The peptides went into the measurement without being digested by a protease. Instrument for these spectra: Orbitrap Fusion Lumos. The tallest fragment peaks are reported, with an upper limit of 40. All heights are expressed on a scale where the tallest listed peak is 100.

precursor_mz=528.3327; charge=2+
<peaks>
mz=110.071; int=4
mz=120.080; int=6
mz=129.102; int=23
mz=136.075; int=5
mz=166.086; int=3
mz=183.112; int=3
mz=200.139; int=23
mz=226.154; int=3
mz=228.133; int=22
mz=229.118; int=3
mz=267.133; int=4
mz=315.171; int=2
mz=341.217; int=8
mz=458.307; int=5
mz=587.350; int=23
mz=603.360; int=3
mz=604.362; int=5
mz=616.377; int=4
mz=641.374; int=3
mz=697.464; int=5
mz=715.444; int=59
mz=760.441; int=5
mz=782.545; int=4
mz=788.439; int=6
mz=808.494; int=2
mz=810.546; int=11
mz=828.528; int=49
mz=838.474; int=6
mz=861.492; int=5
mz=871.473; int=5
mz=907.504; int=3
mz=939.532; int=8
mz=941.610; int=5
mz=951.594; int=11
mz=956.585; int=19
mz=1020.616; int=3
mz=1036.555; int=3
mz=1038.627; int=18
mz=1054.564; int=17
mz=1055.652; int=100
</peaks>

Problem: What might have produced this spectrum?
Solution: NLIKELARV - 0.85; else VGALKEALRV - 0.10
The fragments do not clearly separate these candidates.

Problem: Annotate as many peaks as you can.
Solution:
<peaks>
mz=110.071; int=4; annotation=n/a
mz=120.080; int=6; annotation=n/a
mz=129.102; int=23; annotation=n/a
mz=136.075; int=5; annotation=n/a
mz=166.086; int=3; annotation=n/a
mz=183.112; int=3; annotation=n/a
mz=200.139; int=23; annotation=a2
mz=226.154; int=3; annotation=b4-H2O²⁺
mz=228.133; int=22; annotation=b2
mz=229.118; int=3; annotation=n/a
mz=267.133; int=4; annotation=n/a
mz=315.171; int=2; annotation=n/a
mz=341.217; int=8; annotation=b3
mz=458.307; int=5; annotation=y4
mz=587.350; int=23; annotation=y5
mz=603.360; int=3; annotation=n/a
mz=604.362; int=5; annotation=n/a
mz=616.377; int=4; annotation=n/a
mz=641.374; int=3; annotation=n/a
mz=697.464; int=5; annotation=n/a
mz=715.444; int=59; annotation=y6
mz=760.441; int=5; annotation=n/a
mz=782.545; int=4; annotation=n/a
mz=788.439; int=6; annotation=n/a
mz=808.494; int=2; annotation=n/a
mz=810.546; int=11; annotation=n/a
mz=828.528; int=49; annotation=y7
mz=838.474; int=6; annotation=n/a
mz=861.492; int=5; annotation=n/a
mz=871.473; int=5; annotation=n/a
mz=907.504; int=3; annotation=n/a
mz=939.532; int=8; annotation=n/a
mz=941.610; int=5; annotation=y8
mz=951.594; int=11; annotation=n/a
mz=956.585; int=19; annotation=n/a
mz=1020.616; int=3; annotation=n/a
mz=1036.555; int=3; annotation=n/a
mz=1038.627; int=18; annotation=n/a
mz=1054.564; int=17; annotation=n/a
mz=1055.652; int=100; annotation=precursor
</peaks>

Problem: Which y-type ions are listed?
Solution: y4, y5, y6, y7 and y8.

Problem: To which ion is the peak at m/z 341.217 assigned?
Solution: m/z 341.217, ion b3, the first 3 residues (NLI), charge 1+.

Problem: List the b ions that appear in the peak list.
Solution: b2 and b3.